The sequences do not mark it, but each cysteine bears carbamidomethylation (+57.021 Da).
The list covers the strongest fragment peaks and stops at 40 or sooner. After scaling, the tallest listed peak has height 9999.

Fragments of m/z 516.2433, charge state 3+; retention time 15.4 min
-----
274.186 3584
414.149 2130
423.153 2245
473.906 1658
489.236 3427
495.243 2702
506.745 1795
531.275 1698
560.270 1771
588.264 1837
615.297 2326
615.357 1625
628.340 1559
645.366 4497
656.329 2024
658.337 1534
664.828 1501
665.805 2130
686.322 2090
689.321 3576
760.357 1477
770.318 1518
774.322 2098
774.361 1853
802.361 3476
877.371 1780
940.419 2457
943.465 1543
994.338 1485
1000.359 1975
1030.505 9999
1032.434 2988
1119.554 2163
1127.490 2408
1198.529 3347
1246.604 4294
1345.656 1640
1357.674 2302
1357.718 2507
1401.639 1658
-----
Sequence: M[+15.9949]ALKM[+15.9949]HNEGNDVR (prob. 0.90)
Monoisotopic mass: 1545.7028 Da; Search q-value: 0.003; Measured neutral mass: 1545.708 Da
Annotation:
-----
274.186 3584 "y2"
414.149 2130 "unknown"
423.153 2245 "unknown"
473.906 1658 "unknown"
489.236 3427 "unknown"
495.243 2702 "unknown"
506.745 1795 "unknown"
531.275 1698 "unknown"
560.270 1771 "y5"
588.264 1837 "unknown"
615.297 2326 "unknown"
615.357 1625 "unknown"
628.340 1559 "unknown"
645.366 4497 "unknown"
656.329 2024 "unknown"
658.337 1534 "unknown"
664.828 1501 "y11++"
665.805 2130 "unknown"
686.322 2090 "unknown"
689.321 3576 "y6"
760.357 1477 "unknown"
770.318 1518 "unknown"
774.322 2098 "unknown"
774.361 1853 "unknown"
802.361 3476 "unknown"
877.371 1780 "unknown"
940.419 2457 "y8"
943.465 1543 "unknown"
994.338 1485 "unknown"
1000.359 1975 "unknown"
1030.505 9999 "unknown"
1032.434 2988 "unknown"
1119.554 2163 "unknown"
1127.490 2408 "unknown"
1198.529 3347 "y10-NH3"
1246.604 4294 "unknown"
1345.656 1640 "unknown"
1357.674 2302 "unknown"
1357.718 2507 "unknown"
1401.639 1658 "unknown"
-----

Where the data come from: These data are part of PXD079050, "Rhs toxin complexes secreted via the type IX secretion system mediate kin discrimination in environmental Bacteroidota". The sample was taken from Chryseobacterium nematophagum. The sample: material: culture supernatant (secreted proteins); time: overnight culture; extract: TCA precipitation. Proteins were digested with trypsin. Data were collected on timsTOF HT.